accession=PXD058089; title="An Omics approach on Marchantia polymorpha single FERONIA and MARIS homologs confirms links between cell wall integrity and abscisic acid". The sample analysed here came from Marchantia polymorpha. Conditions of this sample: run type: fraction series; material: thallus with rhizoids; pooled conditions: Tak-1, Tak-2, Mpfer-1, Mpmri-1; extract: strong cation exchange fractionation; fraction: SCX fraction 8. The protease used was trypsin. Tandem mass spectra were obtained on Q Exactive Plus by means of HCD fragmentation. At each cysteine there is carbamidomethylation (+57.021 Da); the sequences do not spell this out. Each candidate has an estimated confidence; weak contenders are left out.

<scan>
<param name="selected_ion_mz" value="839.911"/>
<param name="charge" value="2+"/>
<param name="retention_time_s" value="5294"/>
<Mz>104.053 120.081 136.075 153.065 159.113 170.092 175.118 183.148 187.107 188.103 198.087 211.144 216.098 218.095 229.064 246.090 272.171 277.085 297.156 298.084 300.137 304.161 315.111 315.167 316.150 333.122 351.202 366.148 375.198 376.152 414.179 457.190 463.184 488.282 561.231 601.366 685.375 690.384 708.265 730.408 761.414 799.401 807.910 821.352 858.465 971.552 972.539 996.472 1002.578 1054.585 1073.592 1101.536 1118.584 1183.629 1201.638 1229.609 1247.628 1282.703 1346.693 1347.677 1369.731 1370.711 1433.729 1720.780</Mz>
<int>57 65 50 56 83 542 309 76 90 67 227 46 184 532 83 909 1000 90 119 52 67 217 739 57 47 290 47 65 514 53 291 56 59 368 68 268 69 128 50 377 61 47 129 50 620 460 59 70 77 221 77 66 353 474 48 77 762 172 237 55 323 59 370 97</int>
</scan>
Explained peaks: 175.12 y1; 304.16 y2; 375.20 y3; 488.28 y4; 601.37 y5; 730.41 y6; 858.47 y7; 971.55 y8; 1118.58 y9; 1247.63 y10; 1346.69 y11; 1433.73 y12; 246.09 b2; 333.12 b3; 561.23 b5; 708.27 b6; 821.35 b7; 1054.59 y9-CH4SO; 1183.63 y10-CH4SO; 1229.61 y10-H2O; 1282.70 y11-CH4SO; 1369.73 y12-CH4SO; 229.06 b2-NH3; 315.11 b3-H2O; 414.18 b4-H2O; 218.10 a2; 807.91 precursor-CH4SO 2+; 159.11 int(SV-CO); 187.11 int(SV); 277.09 int(EM[Oxidation]); 316.15 int(SVE); 376.15 int(VEM[Oxidation]); 463.18 int(SVEM[Oxidation]); 104.05 M immonium
Top hit: NMSVEM[Oxidation]LQELLAER
Conf.: confident
PTMs: oxidation on M6; Intensity explained: 73%; Bond coverage: 12 of 13; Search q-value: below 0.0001; Residues the ladder does not order: N1-M2
Another precursor seems to contribute: FAM[Oxidation]LGAAGAIAPEIFGK/2 at m/z 840.45, with 351.20 y3; 366.15 b3; 690.38 y6; 761.41 y7; 1073.59 y11